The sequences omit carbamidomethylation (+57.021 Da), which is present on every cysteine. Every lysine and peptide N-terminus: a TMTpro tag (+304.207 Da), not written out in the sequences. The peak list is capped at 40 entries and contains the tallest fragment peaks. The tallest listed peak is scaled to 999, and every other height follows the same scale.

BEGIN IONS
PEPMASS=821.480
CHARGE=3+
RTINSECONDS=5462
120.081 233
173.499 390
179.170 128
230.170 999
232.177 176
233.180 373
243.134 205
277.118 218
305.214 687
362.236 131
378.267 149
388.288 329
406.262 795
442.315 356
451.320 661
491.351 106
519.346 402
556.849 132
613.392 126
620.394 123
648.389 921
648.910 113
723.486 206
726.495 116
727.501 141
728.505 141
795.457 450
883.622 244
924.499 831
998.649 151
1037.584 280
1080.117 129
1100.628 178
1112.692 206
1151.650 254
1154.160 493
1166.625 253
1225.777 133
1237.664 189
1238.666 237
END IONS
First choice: TLEFELEALNDKK
Probability correct: 99%
Alternative assignments: none found
Mods: only the fixed ones; Formula: C93[13C]21H187N19[15N]6O33; Protein match: Intersectin-1 (Itsn1, Q9WVE9); Protein positions: 476-488; Organism: Rattus norvegicus; Measured neutral mass: 2461.418 Da
Peak assignments: {"immonium F": 120.081, "int(LE)": 243.134, "int(EF)": 277.118, "cleaved tag": 305.214, "a1": 378.267, "b1": 406.262, "y2++": 442.315, "y1": 451.320, "a2": 491.351, "b2": 519.346, "y4++": 556.849, "y5++": 613.392, "a3": 620.394, "b3": 648.389, "y6++": 648.910, "b4": 795.457, "y2": 883.622, "b5": 924.499, "y3": 998.649, "b6": 1037.584, "y4": 1112.692, "b7": 1166.625, "y5": 1225.777, "b8": 1237.664, "b8 13C": 1238.666}

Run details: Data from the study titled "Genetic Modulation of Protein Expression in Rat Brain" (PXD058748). Sample: Rattus norvegicus. Experimental condition: material: whole brain. The protease here was trypsin. Spectra from Orbitrap Fusion, fragmentation method HCD.